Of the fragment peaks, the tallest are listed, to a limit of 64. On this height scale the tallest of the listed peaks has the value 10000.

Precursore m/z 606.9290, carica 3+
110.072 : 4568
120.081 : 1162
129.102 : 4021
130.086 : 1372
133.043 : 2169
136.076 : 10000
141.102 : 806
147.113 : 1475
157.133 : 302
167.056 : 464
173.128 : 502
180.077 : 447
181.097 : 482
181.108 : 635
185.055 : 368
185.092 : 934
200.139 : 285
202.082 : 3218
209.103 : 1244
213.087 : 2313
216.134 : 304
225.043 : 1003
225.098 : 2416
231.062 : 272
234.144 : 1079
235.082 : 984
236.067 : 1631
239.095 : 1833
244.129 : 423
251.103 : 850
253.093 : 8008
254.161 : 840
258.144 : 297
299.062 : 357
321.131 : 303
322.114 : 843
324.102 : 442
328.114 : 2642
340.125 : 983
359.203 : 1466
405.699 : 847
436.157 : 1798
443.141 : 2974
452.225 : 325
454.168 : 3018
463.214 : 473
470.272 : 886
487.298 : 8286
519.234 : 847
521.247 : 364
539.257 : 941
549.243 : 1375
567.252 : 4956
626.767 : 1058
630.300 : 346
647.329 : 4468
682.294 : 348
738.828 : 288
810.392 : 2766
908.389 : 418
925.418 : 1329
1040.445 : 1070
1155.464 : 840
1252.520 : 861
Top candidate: DHSNLPDDDYC(cam)PRSK
Match probability: 0.99
Modifications: carbamidomethylation on C11
Explained intensity: 84%
Bond coverage: 12 of 14
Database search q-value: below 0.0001
Protein: Tyrosine-protein kinase BAZ1B (Baz1b, Q9Z277)
Protein positions: 944-958
Taxon: Mus musculus
Precursor neutral mass: 1817.765 Da
Residues whose order the peaks leave open: D1-H2, P12-R13
Peak labels: 110.072 immonium H; 129.102 y1-18; 130.086 y1-17; 133.043 immonium C(cam); 136.076 immonium Y; 147.113 y1; 185.092 internal-PD-28; 202.082 internal-SN; 213.087 internal-PD; 216.134 y2-18; 225.098 a2; 231.062 internal-DD; 234.144 y2; 235.082 b2-18; 253.093 b2; 254.161 internal-PR; 322.114 b3-18; 324.102 internal-YC(cam); 328.114 internal-PDD; 340.125 b3; 405.699 y6^2; 436.157 b4-18; 443.141 internal-PDDD; 452.225 internal-HSNL; 454.168 b4; 463.214 y7^2; 470.272 y4-17; 487.298 y4; 539.257 a5; 549.243 b5-18; 567.252 b5; 626.767 y10^2; 630.300 y5-17; 647.329 y5; 810.392 y6; 908.389 y7-17; 925.418 y7; 1040.445 y8; 1155.464 y9; 1252.520 y10

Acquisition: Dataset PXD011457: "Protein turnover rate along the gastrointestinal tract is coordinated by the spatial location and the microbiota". Derived from Mus musculus. Sample conditions: fraction: SAX fraction pH 3. For digestion, trypsin was used. Fragmentation: HCD.